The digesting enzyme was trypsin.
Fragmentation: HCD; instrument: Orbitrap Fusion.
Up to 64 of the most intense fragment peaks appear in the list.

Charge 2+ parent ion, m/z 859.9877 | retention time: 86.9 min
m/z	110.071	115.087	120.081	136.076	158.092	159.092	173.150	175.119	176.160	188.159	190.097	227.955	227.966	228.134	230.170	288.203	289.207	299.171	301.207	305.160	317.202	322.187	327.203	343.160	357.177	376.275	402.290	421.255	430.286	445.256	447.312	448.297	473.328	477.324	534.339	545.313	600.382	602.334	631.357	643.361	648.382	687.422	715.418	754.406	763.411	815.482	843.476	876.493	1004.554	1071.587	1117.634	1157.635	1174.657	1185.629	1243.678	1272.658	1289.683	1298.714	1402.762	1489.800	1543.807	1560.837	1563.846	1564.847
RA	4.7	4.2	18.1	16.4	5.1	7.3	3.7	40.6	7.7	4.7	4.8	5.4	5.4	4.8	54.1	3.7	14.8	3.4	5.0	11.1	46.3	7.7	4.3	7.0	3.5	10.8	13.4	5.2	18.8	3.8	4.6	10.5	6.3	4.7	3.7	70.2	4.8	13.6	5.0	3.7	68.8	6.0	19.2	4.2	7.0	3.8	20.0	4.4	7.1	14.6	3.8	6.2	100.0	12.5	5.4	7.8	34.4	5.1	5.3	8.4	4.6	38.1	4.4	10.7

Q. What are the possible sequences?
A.
1. (tmt)-SIN(deam)GIQLDNLVFR | high, 99%

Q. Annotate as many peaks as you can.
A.
120.08: imm F
158.09: y1-NH3
175.12: y1
228.13: int. NL
230.17: whole tag
289.21: a1
299.17: int. GIQ
305.16: y2-NH3
317.20: b1
322.19: y2
327.20: int. NLV
343.16: int. LDN
357.18: int. QLD
402.29: a2
421.26: y3
430.29: b2
534.34: y4
545.31: b3
602.33: b4
631.36: y5-NH3
648.38: y5
687.42: a5
715.42: b5
763.41: y6
815.48: a6
843.48: b6
876.49: y7
1004.55: y8
1071.59: b8
1117.63: y9
1157.64: y10-NH3
1174.66: y10
1185.63: b9
1272.66: y11-NH3
1289.68: y11
1298.71: b10
1402.76: y12

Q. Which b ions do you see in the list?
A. b1, b2, b3, b4, b5, b6, b8, b9 and b10.

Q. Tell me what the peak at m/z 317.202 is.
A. The ion observed at m/z 317.202 is b1. It represents the first residue (S), charge 1+.

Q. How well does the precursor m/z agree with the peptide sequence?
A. Theoretical m/z 859.9856; mass error +2.5 ppm.